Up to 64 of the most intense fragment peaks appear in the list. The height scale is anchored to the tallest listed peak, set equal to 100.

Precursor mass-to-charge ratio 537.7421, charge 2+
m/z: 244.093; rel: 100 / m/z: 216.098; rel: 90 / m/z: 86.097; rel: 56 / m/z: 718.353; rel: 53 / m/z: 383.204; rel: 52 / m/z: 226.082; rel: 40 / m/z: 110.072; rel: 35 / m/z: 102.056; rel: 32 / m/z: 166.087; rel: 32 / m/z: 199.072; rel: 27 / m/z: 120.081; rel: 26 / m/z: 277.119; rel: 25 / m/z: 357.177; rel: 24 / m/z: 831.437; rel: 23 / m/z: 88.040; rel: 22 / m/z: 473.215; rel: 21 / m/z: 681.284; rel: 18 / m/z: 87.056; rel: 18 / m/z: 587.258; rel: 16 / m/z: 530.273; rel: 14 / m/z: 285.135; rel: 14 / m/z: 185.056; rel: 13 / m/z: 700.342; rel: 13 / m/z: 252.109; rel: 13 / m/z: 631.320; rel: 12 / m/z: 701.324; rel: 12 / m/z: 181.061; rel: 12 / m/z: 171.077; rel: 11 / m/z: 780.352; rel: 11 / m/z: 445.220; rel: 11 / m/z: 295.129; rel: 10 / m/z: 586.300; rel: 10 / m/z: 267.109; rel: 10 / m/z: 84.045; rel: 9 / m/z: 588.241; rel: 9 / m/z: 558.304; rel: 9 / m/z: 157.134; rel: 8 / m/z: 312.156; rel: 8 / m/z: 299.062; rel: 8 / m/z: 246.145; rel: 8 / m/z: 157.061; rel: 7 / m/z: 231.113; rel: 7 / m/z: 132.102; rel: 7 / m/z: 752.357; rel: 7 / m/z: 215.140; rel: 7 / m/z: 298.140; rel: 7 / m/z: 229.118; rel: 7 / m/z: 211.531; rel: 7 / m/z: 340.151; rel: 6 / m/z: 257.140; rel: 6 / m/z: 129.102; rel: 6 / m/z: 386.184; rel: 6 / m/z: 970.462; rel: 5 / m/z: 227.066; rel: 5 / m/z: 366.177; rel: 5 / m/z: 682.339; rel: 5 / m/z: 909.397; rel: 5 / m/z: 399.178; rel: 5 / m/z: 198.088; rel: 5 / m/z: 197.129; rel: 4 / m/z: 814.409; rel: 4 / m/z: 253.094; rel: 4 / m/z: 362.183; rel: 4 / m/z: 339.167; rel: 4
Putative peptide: HEIEDGVEF
Confidence: confident
Modifications: none; Elemental formula: C47H67N11O18; Monoisotopic mass: 1073.4666 Da; Protein: Death-associated protein kinase 2 (DAPK2, Q9UIK4); Measured neutral mass: 1073.470 Da; Residues the ladder does not order: H1-E2, I3-G6
Fragment matches: 84.045 Imm-E-H2O, 86.097 Imm-L/I, 88.040 Imm-D, 102.056 Imm-E, 110.072 Imm-H, 120.081 Imm-F, 166.087 y1, 267.109 b2, 277.119 y2-H2O, 295.129 y2, 362.183 b3-H2O, 681.284 b6, 752.357 a7, 780.352 b7, 909.397 b8

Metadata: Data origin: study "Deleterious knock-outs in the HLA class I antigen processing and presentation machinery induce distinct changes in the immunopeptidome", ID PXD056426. organism=Homo sapiens. Recorded for this sample: strain: HAP1; material: cultured cells; extract: HLA class I immunopeptides (W6/32 immunoprecipitation). Protease treatment was omitted before the peptides were measured. Data were collected with HCD fragmentation on Q Exactive HF.